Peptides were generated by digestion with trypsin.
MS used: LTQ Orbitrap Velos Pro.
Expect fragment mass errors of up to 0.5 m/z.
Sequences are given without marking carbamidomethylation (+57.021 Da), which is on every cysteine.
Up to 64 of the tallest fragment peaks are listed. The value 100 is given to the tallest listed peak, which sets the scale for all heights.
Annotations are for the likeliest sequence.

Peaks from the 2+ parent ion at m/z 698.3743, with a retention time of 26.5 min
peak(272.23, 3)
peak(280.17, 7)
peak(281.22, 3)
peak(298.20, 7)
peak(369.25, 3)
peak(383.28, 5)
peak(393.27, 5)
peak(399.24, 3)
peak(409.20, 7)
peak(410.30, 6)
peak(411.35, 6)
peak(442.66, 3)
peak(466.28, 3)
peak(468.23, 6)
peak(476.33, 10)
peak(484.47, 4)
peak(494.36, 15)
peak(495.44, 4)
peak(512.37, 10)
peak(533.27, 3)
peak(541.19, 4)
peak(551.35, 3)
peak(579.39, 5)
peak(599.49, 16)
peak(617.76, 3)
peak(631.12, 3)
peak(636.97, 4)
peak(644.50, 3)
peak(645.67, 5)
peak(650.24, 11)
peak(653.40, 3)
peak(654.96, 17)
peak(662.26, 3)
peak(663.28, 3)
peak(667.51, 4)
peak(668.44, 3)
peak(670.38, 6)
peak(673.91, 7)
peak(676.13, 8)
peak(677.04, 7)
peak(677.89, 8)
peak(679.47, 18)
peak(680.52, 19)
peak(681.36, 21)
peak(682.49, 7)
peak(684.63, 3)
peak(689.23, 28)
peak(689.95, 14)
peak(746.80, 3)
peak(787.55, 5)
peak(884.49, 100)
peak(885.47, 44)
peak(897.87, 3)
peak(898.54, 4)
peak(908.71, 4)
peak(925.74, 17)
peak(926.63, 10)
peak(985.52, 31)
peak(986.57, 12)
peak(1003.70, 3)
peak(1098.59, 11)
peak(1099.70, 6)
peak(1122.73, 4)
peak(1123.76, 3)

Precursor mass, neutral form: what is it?
Multiplying (m/z − 1.00728) by 2 gives a neutral mass of 1394.734 Da.

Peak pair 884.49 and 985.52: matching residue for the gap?
Delta = 101.03; match: threonine (T) (residue mass 101.05).

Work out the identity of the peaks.
y5 = 579.39; y7 = 787.55; y8 = 884.49; y9 = 985.52; y10 = 1098.59; y11^2+ = 599.49; b3 = 298.20; b5 = 512.37; b10 = 1003.70; b3-H2O = 280.17; b5-H2O = 494.36; a4 = 383.28; y6 or y12^2+ = 650.24; parent-H2O^2+ = 689.23; b5-H2O iso1 = 495.44; y8 iso1 = 885.47; y9 iso1 = 986.57; y10 iso1 = 1099.70

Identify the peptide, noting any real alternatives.
PTVLTPHAGEFAR
ID confidence: confident, 99%
Other possibilities: none

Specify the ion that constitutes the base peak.
The peak at m/z 884.49 is assigned to y8, which represents the last 8 residues (PHAGEFAR), charge 1+.

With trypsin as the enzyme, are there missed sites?
Zero missed sites.

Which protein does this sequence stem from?
Bifunctional NAD(P)H-hydrate repair enzyme Nnr (nnr, P9WF11), residues 342 to 354.

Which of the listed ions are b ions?
b3, b5 and b10.